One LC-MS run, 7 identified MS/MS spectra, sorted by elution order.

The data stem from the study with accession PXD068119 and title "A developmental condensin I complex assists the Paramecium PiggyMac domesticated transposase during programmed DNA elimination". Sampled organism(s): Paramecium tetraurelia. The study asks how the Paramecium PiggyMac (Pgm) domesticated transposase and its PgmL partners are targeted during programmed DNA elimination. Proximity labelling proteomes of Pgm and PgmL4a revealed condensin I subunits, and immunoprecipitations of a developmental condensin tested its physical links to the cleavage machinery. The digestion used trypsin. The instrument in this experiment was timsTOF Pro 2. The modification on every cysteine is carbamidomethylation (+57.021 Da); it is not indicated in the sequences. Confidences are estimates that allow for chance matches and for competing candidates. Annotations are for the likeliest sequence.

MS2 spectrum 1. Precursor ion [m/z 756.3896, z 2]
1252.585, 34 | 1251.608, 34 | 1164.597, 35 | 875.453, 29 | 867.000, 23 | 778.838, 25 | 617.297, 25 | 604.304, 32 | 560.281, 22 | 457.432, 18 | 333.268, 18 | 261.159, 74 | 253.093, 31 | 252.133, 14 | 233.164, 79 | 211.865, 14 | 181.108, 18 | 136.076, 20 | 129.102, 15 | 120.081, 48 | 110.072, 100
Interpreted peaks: y5 = 604.304 | y8 +GTI = 875.453 | y11 +STT = 1164.597 | b2 +IF = 261.159 | b12 = 1251.608 | y1-H2O = 129.102 | y12-H2O²⁺ = 617.297 | a2 = 233.164 | Imm-F = 120.081
First choice: IFSSTTGTINQTNK
Match confidence: high, 90%
Next best: nothing close
Modifications: none
Formula: C64H106N18O24
Protein: S1 motif domain-containing protein (GSPATT00007718001, A0CIG6)

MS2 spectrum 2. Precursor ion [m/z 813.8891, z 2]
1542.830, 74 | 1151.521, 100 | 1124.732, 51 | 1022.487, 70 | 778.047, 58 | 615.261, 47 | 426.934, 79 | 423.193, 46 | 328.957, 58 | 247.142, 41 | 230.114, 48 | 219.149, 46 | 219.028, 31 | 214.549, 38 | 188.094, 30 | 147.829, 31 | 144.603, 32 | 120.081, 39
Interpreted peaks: y3 +M[+15.9949]EK = 423.193 | y8 = 1022.487 | y9 +E = 1151.521 | b2 +VF = 247.142 | a2 = 219.149 | Imm-F = 120.081
First choice: VFTQEQTEQIM[+15.9949]EK
Match confidence: high, 90%
Next best: nothing close
Modifications: oxidation on M11
Formula: C69H111N17O26S

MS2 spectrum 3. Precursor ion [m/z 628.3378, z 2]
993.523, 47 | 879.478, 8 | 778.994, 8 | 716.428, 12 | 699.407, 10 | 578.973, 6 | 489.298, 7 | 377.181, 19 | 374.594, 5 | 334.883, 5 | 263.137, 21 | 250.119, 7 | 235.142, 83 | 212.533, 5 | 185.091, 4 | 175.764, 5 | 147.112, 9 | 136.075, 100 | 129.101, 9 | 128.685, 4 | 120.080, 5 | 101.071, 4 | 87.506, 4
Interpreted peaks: y1 +K = 147.112 | y4 +QTI = 489.298 | y6 +QV = 716.428 | y7 +Y = 879.478 | y8 +N = 993.523 | b2 +YV = 263.137 | b3 +N = 377.181 | y1-H2O = 129.101 | y6-NH3 = 699.407 | a2 = 235.142 | Imm-Q = 101.071 | Imm-Y = 136.075
First choice: YVNYQVQTIK
Match confidence: very high, 99%
Next best: nothing close
Modifications: none
Formula: C58H90N14O17

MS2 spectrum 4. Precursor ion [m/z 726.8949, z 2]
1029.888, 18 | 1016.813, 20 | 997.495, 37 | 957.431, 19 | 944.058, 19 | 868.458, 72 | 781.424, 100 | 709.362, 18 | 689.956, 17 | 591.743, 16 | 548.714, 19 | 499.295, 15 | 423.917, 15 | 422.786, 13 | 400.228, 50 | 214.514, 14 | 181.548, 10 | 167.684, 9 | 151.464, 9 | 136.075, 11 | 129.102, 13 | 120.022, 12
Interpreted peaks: y4 = 400.228 | y5 +V = 499.295 | y8 +PGQ = 781.424 | y9 +S = 868.458 | y10 +E = 997.495
First choice: LTLQESPGQVPAGR
Match confidence: high, 90%
Next best: nothing close
Modifications: none
Formula: C62H105N19O21
Protein: DNA replication licensing factor MCM2 (GSPATT00030731001, A0BNH6)

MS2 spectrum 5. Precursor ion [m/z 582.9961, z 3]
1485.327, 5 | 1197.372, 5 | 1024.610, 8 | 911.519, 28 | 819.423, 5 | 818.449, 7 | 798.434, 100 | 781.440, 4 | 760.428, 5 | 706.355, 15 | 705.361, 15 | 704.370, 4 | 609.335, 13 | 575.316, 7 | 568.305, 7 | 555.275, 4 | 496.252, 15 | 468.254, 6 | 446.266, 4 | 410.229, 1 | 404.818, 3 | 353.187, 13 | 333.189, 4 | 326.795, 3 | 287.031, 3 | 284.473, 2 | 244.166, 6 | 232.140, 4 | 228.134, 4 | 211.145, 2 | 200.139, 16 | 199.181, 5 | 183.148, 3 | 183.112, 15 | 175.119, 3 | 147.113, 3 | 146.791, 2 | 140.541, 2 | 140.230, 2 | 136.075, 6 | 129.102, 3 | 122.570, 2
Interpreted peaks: y1 +K = 147.113 | y2 +P = 244.166 | y7 = 798.434 | y8 +I = 911.519 | y9 +I = 1024.610 | y14²⁺ = 760.428 | b2 +QV = 228.134 | y1-H2O = 129.102 | b6-H2O = 568.305 | b7-H2O = 705.361 | b7-NH3 = 706.355 | b7-H2O²⁺ = 353.187 | b8-H2O = 818.449 | a2 = 200.139 | internal IP-CO = 183.148 | internal IP = 211.145 | internal PLEQS = 555.275
First choice: QVITSGHIIPLEQSPK
Match confidence: high, 90%
Next best: nothing close
Modifications: none
Formula: C78H131N21O24
Protein: RRM domain-containing protein (GSPATT00023532001, A0E4Y9)

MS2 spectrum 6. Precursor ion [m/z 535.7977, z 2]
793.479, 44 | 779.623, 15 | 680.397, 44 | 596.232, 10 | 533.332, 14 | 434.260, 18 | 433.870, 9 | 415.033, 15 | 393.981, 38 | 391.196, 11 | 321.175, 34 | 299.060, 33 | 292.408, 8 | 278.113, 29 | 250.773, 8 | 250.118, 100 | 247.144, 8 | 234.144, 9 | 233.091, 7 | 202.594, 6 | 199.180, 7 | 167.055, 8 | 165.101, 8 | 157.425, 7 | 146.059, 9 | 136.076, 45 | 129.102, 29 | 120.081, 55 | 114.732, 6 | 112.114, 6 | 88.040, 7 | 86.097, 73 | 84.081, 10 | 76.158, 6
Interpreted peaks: y2 +SK = 234.144 | y3 +S = 321.175 | y4 +I = 434.260 | y5 +V = 533.332 | y6 +F = 680.397 | y7 +I = 793.479 | b2 +NY = 278.113 | b3 +I = 391.196 | y1-H2O = 129.102 | a2 = 250.118 | internal FV = 247.144 | Imm-K-NH3 = 84.081 | Imm-L/I = 86.097 | Imm-F = 120.081 | Imm-Y = 136.076
First choice: NYIFVISSK
Match confidence: very high, 99%
Next best: nothing close
Modifications: none
Formula: C51H79N11O14
Protein: Uncharacterized protein (GSPATT00006295001, A0C4S9)

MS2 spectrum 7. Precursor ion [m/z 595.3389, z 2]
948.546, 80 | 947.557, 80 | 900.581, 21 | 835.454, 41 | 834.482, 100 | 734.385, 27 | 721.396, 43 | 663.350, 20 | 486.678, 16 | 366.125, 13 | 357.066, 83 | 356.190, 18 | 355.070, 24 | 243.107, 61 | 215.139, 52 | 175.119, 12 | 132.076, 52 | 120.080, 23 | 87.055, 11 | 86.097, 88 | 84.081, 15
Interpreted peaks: y1 +R = 175.119 | y6 = 721.396 | y7 +L = 834.482 | y8 +L = 947.557 | b2 +NQ = 243.107 | b3 +L = 356.190 | a1 = 87.055 | Imm-L/I = 86.097 | Imm-F = 120.080
First choice: NQLLSAQLFR
Match confidence: high, 90%
Next best: nothing close
Modifications: none
Formula: C53H88N16O15